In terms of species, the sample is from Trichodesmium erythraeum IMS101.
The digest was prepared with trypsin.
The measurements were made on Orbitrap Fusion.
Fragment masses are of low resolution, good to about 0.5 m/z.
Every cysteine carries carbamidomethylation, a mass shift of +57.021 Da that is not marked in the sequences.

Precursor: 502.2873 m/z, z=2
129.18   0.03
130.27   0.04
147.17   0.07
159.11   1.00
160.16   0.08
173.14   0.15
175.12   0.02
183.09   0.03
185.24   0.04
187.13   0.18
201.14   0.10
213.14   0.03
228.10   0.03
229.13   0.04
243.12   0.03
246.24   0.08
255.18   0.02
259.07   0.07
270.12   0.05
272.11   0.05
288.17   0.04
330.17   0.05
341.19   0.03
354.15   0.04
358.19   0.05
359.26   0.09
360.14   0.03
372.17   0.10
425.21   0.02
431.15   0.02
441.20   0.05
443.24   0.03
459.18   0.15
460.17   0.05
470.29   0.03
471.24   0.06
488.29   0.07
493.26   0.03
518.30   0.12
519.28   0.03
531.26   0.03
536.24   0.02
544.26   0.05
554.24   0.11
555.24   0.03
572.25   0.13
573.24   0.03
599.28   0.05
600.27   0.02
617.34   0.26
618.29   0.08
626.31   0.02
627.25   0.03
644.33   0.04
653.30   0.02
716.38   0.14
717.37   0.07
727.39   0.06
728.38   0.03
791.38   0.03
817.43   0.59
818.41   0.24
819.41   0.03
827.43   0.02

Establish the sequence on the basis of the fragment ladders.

The precursor, m/z 502.2873 with charge state 2+, has neutral mass 1002.560 Da.

The y-ion series, read from the C-terminus, with a start of 19.018 (water plus a proton):
y1 147.17: +128.15 = K/Q
y2 246.24: +99.07 = V
y3 359.26: +113.02 = L/I
y5 617.34: +258.08 = a mass that would fit E + E
y6 716.38: +99.04 = V
y7 817.43: +101.05 = T
Delta (MH+ - last y): 186.14 = tentatively W, or A + D, or E + G, or S + V, order unknown

b series (read from the N-terminus; start 1.007, a proton):
b(n) 187.13: +186.12 = tentatively W, or A + D, or E + G, or S + V, order unknown
b(n) 288.17: +101.04 = T

Reading, N- to C-terminus: (186.12 Da)TV(258.08 Da)LV(K/Q) (unresolved stretches are given as masses). Leu and Ile weigh the same, so both are written L.

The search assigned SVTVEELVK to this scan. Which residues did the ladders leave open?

186.12: SV, 186.100 by calculation
258.08: EE, 258.085 by calculation
The whole peptide comes to 1002.560 Da, against 1002.560 measured.

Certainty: firm, 99%
Assigned peaks:
| m/z | ion |
|---|---|
| 129.18 | y1-H2O |
| 147.17 | y1 |
| 159.11 | a2 |
| 187.13 | b2 |
| 229.13 | y2-NH3 |
| 246.24 | y2 |
| 270.12 | b3-H2O |
| 288.17 | b3 |
| 359.26 | y3 |
| 360.14 | y3 M+1 |
| 470.29 | y4-H2O |
| 471.24 | y4-NH3 |
| 599.28 | y5-H2O |
| 617.34 | y5 |
| 618.29 | y5 M+1 |
| 627.25 | b6-H2O |
| 716.38 | y6 |
| 717.37 | y6 M+1 |
| 817.43 | y7 |
| 818.41 | y7 M+1 |